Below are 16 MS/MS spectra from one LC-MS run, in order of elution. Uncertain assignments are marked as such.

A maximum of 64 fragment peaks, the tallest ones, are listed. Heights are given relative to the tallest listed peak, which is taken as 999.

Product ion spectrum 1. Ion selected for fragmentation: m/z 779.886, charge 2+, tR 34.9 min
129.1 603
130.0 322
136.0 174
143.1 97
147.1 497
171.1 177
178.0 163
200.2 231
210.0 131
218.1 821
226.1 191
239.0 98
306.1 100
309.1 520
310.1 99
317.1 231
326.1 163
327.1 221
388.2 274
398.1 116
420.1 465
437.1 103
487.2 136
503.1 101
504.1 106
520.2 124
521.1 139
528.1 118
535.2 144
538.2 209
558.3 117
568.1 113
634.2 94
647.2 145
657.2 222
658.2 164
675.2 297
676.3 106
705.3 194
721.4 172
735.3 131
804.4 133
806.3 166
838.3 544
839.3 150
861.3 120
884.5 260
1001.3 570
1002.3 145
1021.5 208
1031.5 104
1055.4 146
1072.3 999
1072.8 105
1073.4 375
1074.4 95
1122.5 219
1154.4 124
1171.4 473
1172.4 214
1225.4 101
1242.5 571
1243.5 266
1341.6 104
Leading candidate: D[Dehydrated]NPQTHYYAVAVAK
How sure: uncertain, 60%
Competing matches: DNPQT[Dehydrated]HYYAVAVAK (outside chance, 10%); something else (outside chance, 30%)
Too few site-determining ions to place the modification firmly.
Peak assignments (top candidate): {"147.1": "y(1)", "218.1": "y(2)", "317.1": "y(3)", "388.2": "y(4)", "487.2": "y(5)", "558.3": "y(6)", "721.4": "y(7)", "884.5": "y(8)", "1021.5": "y(9)", "1122.5": "y(10)", "309.1": "b(3)", "437.1": "b(4)", "538.2": "b(5)", "675.2": "b(6)", "838.3": "b(7)", "1001.3": "b(8)", "1072.3": "b(9)", "1171.4": "b(10)", "1242.5": "b(11)", "1341.6": "b(12)", "129.1": "y(1)-H2O", "200.2": "y(2)-H2O", "420.1": "b(4)-NH3", "520.2": "b(5)-H2O", "521.1": "b(5)-NH3", "657.2": "b(6)-H2O", "1055.4": "b(9)-NH3", "1154.4": "b(10)-NH3", "1225.4": "b(11)-NH3", "647.2": "a(6)", "136.0": "Imm-Y", "676.3": "b(6) isotope", "839.3": "b(7) isotope", "1002.3": "b(8) isotope", "1172.4": "b(10) isotope", "1243.5": "b(11) isotope"}

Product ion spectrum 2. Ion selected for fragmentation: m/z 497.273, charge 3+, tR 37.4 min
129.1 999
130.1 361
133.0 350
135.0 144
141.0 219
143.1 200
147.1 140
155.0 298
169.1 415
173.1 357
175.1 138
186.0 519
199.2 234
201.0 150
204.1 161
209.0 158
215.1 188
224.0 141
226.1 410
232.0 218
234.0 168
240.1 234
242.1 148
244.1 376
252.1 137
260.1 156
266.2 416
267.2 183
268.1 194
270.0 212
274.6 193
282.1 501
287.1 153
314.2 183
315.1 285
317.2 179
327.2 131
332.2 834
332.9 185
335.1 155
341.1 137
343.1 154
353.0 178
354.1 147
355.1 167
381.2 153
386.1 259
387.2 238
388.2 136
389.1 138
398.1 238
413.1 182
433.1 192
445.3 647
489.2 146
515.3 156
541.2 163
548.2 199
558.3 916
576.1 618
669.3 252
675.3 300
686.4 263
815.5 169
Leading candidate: DKATC[Carbamidomethyl]VEQILK[Carbamidomethyl]K
How sure: favoured, 75%
Competing matches: something else (outside chance, 25%)
Peak assignments: {"147.1": "y(1)", "332.2": "y(2)", "445.3": "y(3)", "558.3": "y(4)", "686.4": "y(5)", "815.5": "y(6)", "244.1": "b(2)", "315.1": "b(3)", "576.1": "b(5)", "675.3": "b(6)", "129.1": "y(1)-H2O", "314.2": "y(2)-H2O", "226.1": "b(2)-H2O", "548.2": "a(5)"}

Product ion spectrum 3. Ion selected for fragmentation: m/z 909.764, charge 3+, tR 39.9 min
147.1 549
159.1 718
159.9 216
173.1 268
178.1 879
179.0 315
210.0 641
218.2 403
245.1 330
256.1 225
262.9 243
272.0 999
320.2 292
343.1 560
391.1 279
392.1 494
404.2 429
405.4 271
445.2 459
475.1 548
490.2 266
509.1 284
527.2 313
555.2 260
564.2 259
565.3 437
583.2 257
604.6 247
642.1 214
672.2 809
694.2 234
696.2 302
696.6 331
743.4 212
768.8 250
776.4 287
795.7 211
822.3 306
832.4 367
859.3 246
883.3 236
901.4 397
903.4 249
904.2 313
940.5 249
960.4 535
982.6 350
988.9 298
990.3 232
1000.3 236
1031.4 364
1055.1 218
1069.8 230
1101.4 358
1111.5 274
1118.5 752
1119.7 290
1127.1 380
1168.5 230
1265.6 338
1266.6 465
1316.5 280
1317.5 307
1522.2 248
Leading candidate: GDVAFVKHQTVTQN[Ammonia-loss]TNGNNDEAWAK
How sure: outside chance, 30%
Competing matches: GDVAFVKHQTVTQNTN[Ammonia-loss]GNNDEAWAK (outside chance, 10%); GDVAFVKHQTVTQNTNGN[Ammonia-loss]NDEAWAK (outside chance, 10%); GDVAFVKHQTVTQNTNGNN[Ammonia-loss]DEAWAK (outside chance, 10%); something else (uncertain, 40%)
Too few site-determining ions to place the modification firmly.
Peak assignments (top candidate): {"147.1": "y(1)", "218.2": "y(2)", "404.2": "y(3)", "475.1": "y(4)", "604.6": "y(5)", "1118.5": "y(10)", "1316.5": "y(12)", "1069.8": "y(19)^2+", "795.7": "y(21)^3+", "173.1": "b(2)", "272.0": "b(3)", "343.1": "b(4)", "490.2": "b(5)", "982.6": "b(9)", "1127.1": "b(21)^2+", "159.1": "Imm-W"}

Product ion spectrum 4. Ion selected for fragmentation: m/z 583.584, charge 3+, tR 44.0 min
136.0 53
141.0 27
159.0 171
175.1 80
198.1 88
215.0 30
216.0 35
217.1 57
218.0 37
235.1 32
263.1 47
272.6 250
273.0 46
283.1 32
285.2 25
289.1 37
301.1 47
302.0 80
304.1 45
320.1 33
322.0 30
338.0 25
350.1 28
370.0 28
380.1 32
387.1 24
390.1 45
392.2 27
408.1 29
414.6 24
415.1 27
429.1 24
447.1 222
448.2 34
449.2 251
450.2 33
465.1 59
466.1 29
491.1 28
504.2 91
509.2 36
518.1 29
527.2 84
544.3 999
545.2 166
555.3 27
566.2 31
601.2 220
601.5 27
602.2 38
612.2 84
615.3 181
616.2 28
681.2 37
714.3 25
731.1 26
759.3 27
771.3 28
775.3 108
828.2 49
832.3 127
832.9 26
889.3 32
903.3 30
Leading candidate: [Carbamidomethyl]-FDEYFSAGC[Carbamidomethyl]APGSQR
How sure: uncertain, 60%
Competing matches: FD[Carbamidomethyl]EYFSAGC[Carbamidomethyl]APGSQR (outside chance, 5%); FDE[Carbamidomethyl]YFSAGC[Carbamidomethyl]APGSQR (outside chance, 5%); something else (outside chance, 30%)
Too few site-determining ions to place the modification firmly.
Peak assignments (top candidate): {"175.1": "y(1)", "390.1": "y(3)", "447.1": "y(4)", "544.3": "y(5)", "272.6": "y(5)^2+", "615.3": "y(6)", "775.3": "y(7)", "832.3": "y(8)", "903.3": "y(9)", "320.1": "b(2)", "449.2": "b(3)", "612.2": "b(4)", "759.3": "b(5)", "285.2": "y(2)-H2O", "527.2": "y(5)-NH3", "302.0": "b(2)-H2O", "828.2": "b(6)-H2O", "136.0": "Imm-Y", "448.2": "y(4) isotope", "545.2": "y(5) isotope", "616.2": "y(6) isotope"}

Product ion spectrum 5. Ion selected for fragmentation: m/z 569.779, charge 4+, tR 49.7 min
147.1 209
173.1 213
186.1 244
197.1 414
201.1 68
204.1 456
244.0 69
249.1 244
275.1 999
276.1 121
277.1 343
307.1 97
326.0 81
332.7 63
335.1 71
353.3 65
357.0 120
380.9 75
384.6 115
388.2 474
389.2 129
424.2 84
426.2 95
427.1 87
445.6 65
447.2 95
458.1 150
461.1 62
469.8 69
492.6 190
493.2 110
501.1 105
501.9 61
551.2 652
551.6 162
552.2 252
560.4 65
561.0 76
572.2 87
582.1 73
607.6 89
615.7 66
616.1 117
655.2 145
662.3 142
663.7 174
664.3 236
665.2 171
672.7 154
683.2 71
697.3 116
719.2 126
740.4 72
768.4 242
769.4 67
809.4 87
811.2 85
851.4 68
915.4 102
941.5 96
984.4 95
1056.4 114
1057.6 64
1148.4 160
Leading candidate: unknown

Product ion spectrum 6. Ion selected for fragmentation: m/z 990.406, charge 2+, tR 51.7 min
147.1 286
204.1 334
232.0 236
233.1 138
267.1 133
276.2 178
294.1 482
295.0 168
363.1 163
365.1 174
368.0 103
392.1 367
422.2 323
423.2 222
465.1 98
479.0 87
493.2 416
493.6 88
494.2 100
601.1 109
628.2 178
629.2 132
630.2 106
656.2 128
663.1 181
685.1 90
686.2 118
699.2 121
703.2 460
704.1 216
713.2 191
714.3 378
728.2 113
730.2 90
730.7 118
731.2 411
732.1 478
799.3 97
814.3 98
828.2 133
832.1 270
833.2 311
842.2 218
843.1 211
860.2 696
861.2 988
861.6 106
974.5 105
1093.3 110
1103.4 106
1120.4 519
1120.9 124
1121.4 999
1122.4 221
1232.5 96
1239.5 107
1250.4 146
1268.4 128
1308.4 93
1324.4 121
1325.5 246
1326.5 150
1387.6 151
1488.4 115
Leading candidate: C[Carbamidomethyl]AC[Carbamidomethyl]SN[Deamidated]HEPYFGYAGAFK
How sure: uncertain, 50%
Competing matches: something else (uncertain, 50%)
Peak assignments: {"147.1": "y(1)", "294.1": "y(2)", "365.1": "y(3)", "422.2": "y(4)", "493.2": "y(5)", "656.2": "y(6)", "1120.4": "y(10)", "232.0": "b(2)", "392.1": "b(3)", "479.0": "b(4)", "731.2": "b(6)", "1324.4": "b(11)", "276.2": "y(2)-H2O", "1232.5": "y(11)-NH3", "714.3": "b(6)-NH3", "842.2": "b(7)-H2O", "1250.4": "b(10)-NH3", "204.1": "a(2)", "703.2": "a(6)", "832.1": "a(7)", "713.2": "b(6)-H2O or y(7)", "860.2": "b(7) or y(8)", "1103.4": "y(10)-NH3 or b(9)-NH3"}

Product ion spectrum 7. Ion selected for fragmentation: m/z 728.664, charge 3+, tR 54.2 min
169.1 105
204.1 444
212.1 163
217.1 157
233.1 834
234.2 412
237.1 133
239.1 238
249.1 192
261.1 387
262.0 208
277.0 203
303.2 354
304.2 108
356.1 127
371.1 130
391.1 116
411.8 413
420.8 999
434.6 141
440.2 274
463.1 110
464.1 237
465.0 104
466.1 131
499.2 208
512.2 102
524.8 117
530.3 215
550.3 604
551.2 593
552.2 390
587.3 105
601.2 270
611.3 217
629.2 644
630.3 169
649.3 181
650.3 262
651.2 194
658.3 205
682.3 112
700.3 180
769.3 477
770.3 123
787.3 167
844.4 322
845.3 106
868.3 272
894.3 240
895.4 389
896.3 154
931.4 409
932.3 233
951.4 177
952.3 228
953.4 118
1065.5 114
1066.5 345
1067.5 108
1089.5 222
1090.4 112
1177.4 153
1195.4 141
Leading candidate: unidentified

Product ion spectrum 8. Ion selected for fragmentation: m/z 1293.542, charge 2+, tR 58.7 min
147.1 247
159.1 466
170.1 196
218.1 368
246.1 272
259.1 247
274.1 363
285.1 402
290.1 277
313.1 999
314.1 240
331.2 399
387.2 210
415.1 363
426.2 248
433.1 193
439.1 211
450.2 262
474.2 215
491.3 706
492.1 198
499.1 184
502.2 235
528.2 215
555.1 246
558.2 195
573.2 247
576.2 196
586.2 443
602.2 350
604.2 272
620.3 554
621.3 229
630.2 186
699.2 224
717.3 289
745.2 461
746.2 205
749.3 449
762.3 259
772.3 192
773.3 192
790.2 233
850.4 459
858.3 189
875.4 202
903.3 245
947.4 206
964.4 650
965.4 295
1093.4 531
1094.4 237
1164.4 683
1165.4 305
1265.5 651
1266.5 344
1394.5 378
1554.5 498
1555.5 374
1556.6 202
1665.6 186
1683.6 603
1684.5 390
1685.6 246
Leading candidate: WSGFSD[Dehydrated]GAIEC[Carbamidomethyl]ETAENTEEC[Carbamidomethyl]IAK
How sure: uncertain, 60%
Competing matches: WSGFS[Dehydrated]DGAIEC[Carbamidomethyl]ETAENTEEC[Carbamidomethyl]IAK (outside chance, 15%); WS[Dehydrated]GFSDGAIEC[Carbamidomethyl]ETAENTEEC[Carbamidomethyl]IAK (outside chance, 10%); something else (outside chance, 15%)
Too few site-determining ions to place the modification firmly.
Peak assignments (top candidate): {"147.1": "y(1)", "218.1": "y(2)", "331.2": "y(3)", "491.3": "y(4)", "620.3": "y(5)", "749.3": "y(6)", "850.4": "y(7)", "964.4": "y(8)", "1093.4": "y(9)", "1164.4": "y(10)", "1265.5": "y(11)", "1394.5": "y(12)", "1554.5": "y(13)", "1683.6": "y(14)", "274.1": "b(2)", "790.2": "b(8)", "903.3": "b(9)", "474.2": "y(4)-NH3", "602.2": "y(5)-H2O", "947.4": "y(8)-NH3", "1665.6": "y(14)-H2O", "313.1": "b(3)-H2O", "772.3": "b(8)-H2O", "246.1": "a(2)", "450.2": "a(4)", "762.3": "a(8)", "875.4": "a(9)", "492.1": "y(4) isotope", "621.3": "y(5) isotope", "965.4": "y(8) isotope", "1094.4": "y(9) isotope", "1165.4": "y(10) isotope", "1266.5": "y(11) isotope", "1555.5": "y(13) isotope", "1684.5": "y(14) isotope"}

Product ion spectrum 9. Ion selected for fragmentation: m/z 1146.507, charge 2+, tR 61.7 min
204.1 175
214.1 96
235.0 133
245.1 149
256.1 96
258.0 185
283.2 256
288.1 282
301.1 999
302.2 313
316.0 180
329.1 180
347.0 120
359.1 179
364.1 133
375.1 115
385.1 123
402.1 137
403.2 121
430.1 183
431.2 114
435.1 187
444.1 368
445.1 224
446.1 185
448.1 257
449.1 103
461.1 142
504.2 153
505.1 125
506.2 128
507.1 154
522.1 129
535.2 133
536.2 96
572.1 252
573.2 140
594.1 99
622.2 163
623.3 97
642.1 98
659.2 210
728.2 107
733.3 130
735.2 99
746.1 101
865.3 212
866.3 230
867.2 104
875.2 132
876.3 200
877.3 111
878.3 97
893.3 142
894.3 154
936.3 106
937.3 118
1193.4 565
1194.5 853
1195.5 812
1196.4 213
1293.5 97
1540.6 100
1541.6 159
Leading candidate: unassigned

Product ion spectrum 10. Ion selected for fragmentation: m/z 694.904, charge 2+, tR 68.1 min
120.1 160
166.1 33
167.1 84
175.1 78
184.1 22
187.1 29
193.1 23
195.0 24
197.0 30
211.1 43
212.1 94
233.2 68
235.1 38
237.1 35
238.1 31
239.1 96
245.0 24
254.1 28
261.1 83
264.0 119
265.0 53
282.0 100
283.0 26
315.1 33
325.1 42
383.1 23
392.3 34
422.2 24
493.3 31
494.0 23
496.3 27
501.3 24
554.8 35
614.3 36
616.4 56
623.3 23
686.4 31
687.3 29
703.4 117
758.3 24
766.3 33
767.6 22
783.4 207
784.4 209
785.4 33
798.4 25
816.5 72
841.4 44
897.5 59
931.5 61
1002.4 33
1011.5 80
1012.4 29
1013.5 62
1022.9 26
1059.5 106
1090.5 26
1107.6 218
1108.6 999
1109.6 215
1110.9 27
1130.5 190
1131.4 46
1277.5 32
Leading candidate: [Carbamyl]-THPNLPVSVILR
How sure: probable, 85%
Competing matches: something else (outside chance, 15%)
Monoisotopic mass: 1387.7936 Da; Backbone bonds with an ion: 5 of 11
Peak assignments: {"175.1": "y(1)", "783.4": "y(7)", "392.3": "y(7)^2+", "1107.6": "y(10)", "282.0": "b(2)", "493.3": "b(4)", "703.4": "b(6)", "766.3": "y(7)-NH3", "264.0": "b(2)-H2O", "784.4": "b(7)-H2O", "254.1": "a(2)"}

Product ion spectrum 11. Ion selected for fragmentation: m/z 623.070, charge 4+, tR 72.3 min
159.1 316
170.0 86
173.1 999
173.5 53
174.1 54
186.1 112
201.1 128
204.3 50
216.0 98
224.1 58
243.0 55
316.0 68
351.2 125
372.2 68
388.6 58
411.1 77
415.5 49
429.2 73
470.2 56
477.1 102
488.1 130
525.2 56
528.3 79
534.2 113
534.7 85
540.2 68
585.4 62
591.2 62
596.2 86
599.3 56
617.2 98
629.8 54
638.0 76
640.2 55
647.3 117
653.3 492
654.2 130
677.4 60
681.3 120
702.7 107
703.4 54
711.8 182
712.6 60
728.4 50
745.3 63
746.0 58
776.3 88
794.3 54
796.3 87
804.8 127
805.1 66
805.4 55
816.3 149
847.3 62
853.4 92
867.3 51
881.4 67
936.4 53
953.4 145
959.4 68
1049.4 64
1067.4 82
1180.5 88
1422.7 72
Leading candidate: TVGGKED[Dehydrated]VIWELLNHAQEHFGK
How sure: favoured, 75%
Competing matches: TVGGKE[Dehydrated]DVIWELLNHAQEHFGK (outside chance, 5%); something else (outside chance, 20%)
Too few site-determining ions to place the modification firmly.
Peak assignments (top candidate): {"351.2": "y(3)", "488.1": "y(4)", "617.2": "y(5)", "745.3": "y(6)", "816.3": "y(7)", "953.4": "y(8)", "477.1": "y(8)^2+", "1067.4": "y(9)", "1180.5": "y(10)", "647.3": "y(11)^2+", "804.8": "y(13)^2+", "959.4": "y(16)^2+", "201.1": "b(2)", "881.4": "b(9)", "186.1": "y(2)-H2O", "470.2": "y(4)-H2O", "936.4": "y(8)-NH3", "173.1": "a(2)", "853.4": "a(9)", "534.2": "b(10)^2+ or y(9)^2+", "702.7": "y(12)-H2O^2+ or b(13)-H2O^2+", "711.8": "y(12)^2+ or b(13)^2+", "159.1": "Imm-W"}

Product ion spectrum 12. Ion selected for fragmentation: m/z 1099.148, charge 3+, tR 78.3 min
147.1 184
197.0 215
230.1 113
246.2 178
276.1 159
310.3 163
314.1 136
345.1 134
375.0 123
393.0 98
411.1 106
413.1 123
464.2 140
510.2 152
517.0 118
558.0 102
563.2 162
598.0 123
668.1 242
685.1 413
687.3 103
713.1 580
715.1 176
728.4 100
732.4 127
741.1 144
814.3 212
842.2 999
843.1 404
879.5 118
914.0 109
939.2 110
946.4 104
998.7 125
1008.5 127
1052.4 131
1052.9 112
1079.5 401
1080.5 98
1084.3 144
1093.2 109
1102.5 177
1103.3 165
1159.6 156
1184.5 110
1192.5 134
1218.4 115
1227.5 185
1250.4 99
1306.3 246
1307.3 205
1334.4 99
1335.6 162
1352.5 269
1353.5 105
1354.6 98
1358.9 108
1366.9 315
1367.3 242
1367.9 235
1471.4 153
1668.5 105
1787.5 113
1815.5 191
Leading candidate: C[Pyro-carbamidomethyl]AC[Carbamidomethyl]SNHEPYFGYAGAFKC[Carbamidomethyl]LAEGSGDVAFVK
How sure: favoured, 75%
Competing matches: something else (outside chance, 25%)
Peak assignments: {"147.1": "y(1)", "246.2": "y(2)", "393.0": "y(3)", "464.2": "y(4)", "563.2": "y(5)", "879.5": "y(9)", "1008.5": "y(10)", "1079.5": "y(11)", "1192.5": "y(12)", "1352.5": "y(13)", "741.1": "y(14)^2+", "914.0": "y(18)^2+", "1227.5": "y(23)^2+", "375.0": "b(3)", "713.1": "b(6)", "842.2": "b(7)", "939.2": "b(8)", "1102.5": "b(9)", "1306.3": "b(11)", "1668.5": "b(15)", "1815.5": "b(16)", "1052.4": "b(18)^2+", "1366.9": "b(25)^2+", "1335.6": "y(13)-NH3", "558.0": "b(5)-H2O", "1084.3": "b(9)-H2O", "685.1": "a(6)", "197.0": "b(2)-H2O or y(3)^2+", "814.3": "y(15)^2+ or a(7)", "1093.2": "p-H2O^3+", "843.1": "b(7) isotope", "1080.5": "y(11) isotope", "1307.3": "b(11) isotope", "1353.5": "y(13) isotope"}

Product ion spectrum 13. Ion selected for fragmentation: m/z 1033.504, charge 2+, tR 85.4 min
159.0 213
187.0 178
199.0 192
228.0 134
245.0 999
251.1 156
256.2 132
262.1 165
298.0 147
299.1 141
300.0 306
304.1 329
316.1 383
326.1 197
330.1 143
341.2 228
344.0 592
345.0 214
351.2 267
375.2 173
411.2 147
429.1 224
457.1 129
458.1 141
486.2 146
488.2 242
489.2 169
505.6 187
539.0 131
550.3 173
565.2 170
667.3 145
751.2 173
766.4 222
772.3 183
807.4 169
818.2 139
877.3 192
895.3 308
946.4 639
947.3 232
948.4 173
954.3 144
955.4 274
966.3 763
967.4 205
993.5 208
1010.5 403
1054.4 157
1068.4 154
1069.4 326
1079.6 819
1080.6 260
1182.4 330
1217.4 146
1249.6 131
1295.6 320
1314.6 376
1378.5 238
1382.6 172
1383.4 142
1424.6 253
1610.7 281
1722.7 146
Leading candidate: EDVIWELLNHAQ[Deamidated]EHFGK
How sure: favoured, 80%
Competing matches: EDVIWELLN[Deamidated]HAQEHFGK (outside chance, 10%)
Too few site-determining ions to place the modification firmly.
Peak assignments (top candidate): {"351.2": "y(3)", "488.2": "y(4)", "954.3": "y(8)", "1068.4": "y(9)", "1722.7": "y(14)", "245.0": "b(2)", "344.0": "b(3)", "457.1": "b(4)", "772.3": "b(6)", "1249.6": "b(10)", "187.0": "y(2)-NH3", "326.1": "b(3)-H2O", "316.1": "a(3)", "429.1": "a(4)", "159.0": "Imm-W"}

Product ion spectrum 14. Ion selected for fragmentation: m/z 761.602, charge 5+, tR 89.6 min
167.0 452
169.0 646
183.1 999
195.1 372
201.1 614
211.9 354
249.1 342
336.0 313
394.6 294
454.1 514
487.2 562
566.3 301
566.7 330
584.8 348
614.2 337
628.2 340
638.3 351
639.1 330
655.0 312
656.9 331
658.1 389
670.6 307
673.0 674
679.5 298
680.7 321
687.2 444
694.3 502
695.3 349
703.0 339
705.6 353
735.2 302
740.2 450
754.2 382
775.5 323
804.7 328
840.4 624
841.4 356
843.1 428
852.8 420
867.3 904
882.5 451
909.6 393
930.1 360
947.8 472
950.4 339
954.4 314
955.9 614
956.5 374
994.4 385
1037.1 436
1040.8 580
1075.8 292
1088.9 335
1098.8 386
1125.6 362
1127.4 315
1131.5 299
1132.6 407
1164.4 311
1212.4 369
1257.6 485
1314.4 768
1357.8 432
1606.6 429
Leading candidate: none found

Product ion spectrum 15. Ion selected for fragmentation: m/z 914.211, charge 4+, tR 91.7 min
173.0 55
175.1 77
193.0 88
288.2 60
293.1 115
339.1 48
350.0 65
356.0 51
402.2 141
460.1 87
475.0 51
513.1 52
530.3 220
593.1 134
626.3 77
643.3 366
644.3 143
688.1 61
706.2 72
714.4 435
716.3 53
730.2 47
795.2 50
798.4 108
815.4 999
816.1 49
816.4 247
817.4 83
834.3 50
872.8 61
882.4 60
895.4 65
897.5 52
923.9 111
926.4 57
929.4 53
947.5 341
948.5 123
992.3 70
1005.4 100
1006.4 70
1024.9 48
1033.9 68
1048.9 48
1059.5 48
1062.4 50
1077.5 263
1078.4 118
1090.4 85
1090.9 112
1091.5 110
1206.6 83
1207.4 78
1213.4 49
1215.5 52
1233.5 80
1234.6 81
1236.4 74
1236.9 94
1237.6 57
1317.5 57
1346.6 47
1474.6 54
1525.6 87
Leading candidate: DSADGFLKIPSKM[Carbamidomethyl]DFELYLGYEYVTALQNLR
How sure: outside chance, 20%
Competing matches: DSADGFLKIPSKMDFE[Carbamidomethyl]LYLGYEYVTALQNLR (outside chance, 5%); DSADGFLKIPSKMD[Carbamidomethyl]FELYLGYEYVTALQNLR (outside chance, 5%); something else (favoured, 70%)
Too few site-determining ions to place the modification firmly.
Peak assignments (top candidate): {"288.2": "y(2)", "402.2": "y(3)", "530.3": "y(4)", "643.3": "y(5)", "714.4": "y(6)", "815.4": "y(7)", "1077.5": "y(9)", "1206.6": "y(10)", "1474.6": "y(24)^2+", "593.1": "b(6)", "706.2": "b(7)", "834.3": "b(8)", "947.5": "b(9)", "513.1": "y(4)-NH3", "626.3": "y(5)-NH3", "798.4": "y(7)-NH3", "897.5": "y(8)-NH3", "1059.5": "y(9)-H2O", "929.4": "b(9)-H2O", "1215.5": "b(21)-H2O^2+", "644.3": "y(5) isotope", "948.5": "b(9) isotope", "1078.4": "y(9) isotope", "1207.4": "y(10) isotope"}

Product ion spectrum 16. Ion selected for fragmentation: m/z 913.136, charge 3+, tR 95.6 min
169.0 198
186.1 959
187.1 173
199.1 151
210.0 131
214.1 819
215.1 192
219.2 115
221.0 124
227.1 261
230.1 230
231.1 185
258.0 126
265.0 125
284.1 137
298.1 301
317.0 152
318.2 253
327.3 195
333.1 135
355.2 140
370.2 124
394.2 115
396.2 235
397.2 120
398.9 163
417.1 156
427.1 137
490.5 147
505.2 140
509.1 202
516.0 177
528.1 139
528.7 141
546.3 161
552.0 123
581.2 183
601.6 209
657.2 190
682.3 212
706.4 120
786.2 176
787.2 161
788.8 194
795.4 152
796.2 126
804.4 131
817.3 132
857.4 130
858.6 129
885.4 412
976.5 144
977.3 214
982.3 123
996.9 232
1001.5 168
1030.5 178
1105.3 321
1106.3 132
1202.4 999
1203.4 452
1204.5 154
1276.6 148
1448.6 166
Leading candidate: none found

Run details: Proteolysis was carried out with trypsin. Peptides were fragmented with HCD. Expect fragment mass errors of up to 0.5 m/z.